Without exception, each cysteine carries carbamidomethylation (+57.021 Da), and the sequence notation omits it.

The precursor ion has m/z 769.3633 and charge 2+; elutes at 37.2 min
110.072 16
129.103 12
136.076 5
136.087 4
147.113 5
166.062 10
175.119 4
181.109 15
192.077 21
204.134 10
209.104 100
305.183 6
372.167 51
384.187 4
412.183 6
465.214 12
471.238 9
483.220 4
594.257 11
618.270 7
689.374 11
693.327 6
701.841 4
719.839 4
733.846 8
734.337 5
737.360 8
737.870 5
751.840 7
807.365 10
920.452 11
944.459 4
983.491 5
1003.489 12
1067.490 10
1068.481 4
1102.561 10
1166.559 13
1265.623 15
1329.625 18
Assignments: 147.113 is y1 +K, 204.134 is y2 +G, 305.183 is y3 +T, 465.214 is y4 +C, 594.257 is y5 +E, 693.327 is y6 +V, 807.365 is y7 +N, 920.452 is y8 +L, 1067.490 is y9 +M[Oxidation], 1166.559 is y10 +V, 1329.625 is y11 +Y, 733.846 is y12^2+ +H, 209.104 is b2 +AH, 372.167 is b3 +Y, 471.238 is b4 +V, 618.270 is b5 +M[Oxidation], 944.459 is b8 +LNV, 129.103 is y1-18, 1003.489 is y9-64, 1102.561 is y10-64, 1265.623 is y11-64, 701.841 is y12-64^2+, 181.109 is a2, 737.360 is prec-64^2+, 110.072 is H immonium, 136.076 is Y immonium
Likeliest peptide: AHYVM[Oxidation]LNVECTGK [0.99]
PTMs: oxidation on M5 | Elemental formula: C65H104N18O21S2 | Theoretical neutral mass: 1536.7065 Da | Backbone bonds with an ion: 12 of 12 | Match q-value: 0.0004 | Precursor neutral mass: 1536.712 Da | Order not fixed by the main ion series: none

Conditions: Proteolysis: trypsin. Run on Q Exactive, fragmented with HCD.